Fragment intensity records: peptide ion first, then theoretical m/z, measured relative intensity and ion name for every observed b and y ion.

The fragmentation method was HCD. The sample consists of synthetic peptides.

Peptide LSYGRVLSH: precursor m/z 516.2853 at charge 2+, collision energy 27
156.077 100 y1
201.123 6 b2
243.109 14 y2
416.227 7 y7^2
459.743 15 y8^2
668.384 4 y6
676.378 4 b6
831.447 15 y7
876.494 22 b8
918.479 13 y8

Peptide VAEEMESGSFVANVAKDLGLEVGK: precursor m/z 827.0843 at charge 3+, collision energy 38
147.113 21 y1
171.113 100 b2
204.134 55 y2
300.155 42 b3
303.203 43 y3
429.198 17 b4
432.245 17 y4
545.329 7 y5
602.351 24 y6
657.375 10 y13^2
706.909 5 y14^2
715.435 21 y7
830.462 20 y8
852.470 5 y17^2
895.986 6 y18^2
958.557 16 y9
1029.594 28 y10
1128.662 9 y11
1242.705 11 y12
1313.742 19 y13
1412.811 7 y14

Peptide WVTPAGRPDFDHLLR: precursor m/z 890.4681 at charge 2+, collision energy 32
175.119 30 y1
286.155 12 b2
288.203 7 y2
387.203 8 b3
538.346 100 y4
690.328 6 b12^2
697.370 12 y12^2
746.870 7 b13^2
747.894 7 y13^2
768.415 11 b7
800.441 31 y6
803.412 4 b14^2
980.495 32 b9
1012.521 21 y8
1242.590 70 b11
1379.649 5 b12
1605.817 10 b14

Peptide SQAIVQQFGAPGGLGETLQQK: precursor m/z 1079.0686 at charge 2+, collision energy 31
147.113 1 y1
216.098 33 b2
275.171 7 y2
287.135 88 b3
400.219 39 b4
403.230 7 y3
499.287 16 b5
516.314 11 y4
564.306 4 y11^2
599.825 1 y12^2
617.362 18 y5
627.346 6 b6
628.336 3 y13^2
701.870 1 y14^2
746.404 4 y6
755.405 6 b7
803.426 21 y7
902.473 5 b8
916.510 4 y8
959.495 2 b9
973.531 8 y9
1030.532 10 b10
1030.553 10 y10
1127.584 100 b11
1127.605 100 y11
1198.643 9 y12
1255.664 28 y13
1402.733 16 y14
1530.791 4 y15
1540.775 1 b16
1641.823 7 b17
1658.850 4 y16
1757.918 4 y17

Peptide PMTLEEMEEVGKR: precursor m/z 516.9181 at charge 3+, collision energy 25
175.119 6 y1
180.621 1 y3^2
229.101 20 b2
230.156 4 y4^2
294.677 4 y5^2
303.214 1 y2
330.148 7 b3
359.198 4 y6^2
360.235 15 y3
424.718 11 y7^2
443.232 3 b4
459.304 11 y4
489.240 5 y8^2
553.761 15 y9^2
572.275 7 b5
588.346 15 y5
610.303 20 y10^2
660.827 100 y11^2
701.317 13 b6
717.389 14 y6
726.347 47 y12^2
832.358 4 b7
848.429 5 y7
961.401 4 b8
977.472 4 y8
1090.443 3 b9
1106.515 4 y9
1219.599 1 y10
1320.646 1 y11